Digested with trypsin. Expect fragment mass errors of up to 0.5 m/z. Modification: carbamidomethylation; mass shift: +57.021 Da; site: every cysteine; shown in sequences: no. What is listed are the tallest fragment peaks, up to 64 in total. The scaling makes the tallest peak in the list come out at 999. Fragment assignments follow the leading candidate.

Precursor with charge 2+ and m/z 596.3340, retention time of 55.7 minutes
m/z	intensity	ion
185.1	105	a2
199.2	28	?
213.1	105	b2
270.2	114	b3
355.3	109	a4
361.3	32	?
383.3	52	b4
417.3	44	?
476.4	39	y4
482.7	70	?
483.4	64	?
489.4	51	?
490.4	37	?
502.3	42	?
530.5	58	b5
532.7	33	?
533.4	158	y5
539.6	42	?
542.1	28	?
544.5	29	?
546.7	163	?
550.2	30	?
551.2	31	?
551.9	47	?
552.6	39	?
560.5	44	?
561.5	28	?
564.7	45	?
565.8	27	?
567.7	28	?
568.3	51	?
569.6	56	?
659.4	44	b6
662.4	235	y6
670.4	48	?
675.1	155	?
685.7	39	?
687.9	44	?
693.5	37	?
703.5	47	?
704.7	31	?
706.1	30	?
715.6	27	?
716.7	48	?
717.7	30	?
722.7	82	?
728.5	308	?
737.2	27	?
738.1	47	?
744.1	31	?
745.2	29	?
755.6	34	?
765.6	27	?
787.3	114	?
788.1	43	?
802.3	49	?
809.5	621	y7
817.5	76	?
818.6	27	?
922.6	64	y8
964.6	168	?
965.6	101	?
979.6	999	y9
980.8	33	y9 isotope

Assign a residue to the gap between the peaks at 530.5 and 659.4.
The gap comes to 128.9. The residue that fits is glutamate (E), residue mass 129.0.

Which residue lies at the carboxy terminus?
K (lysine).

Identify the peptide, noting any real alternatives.
VIGLFEGSIEK - almost certain, 99%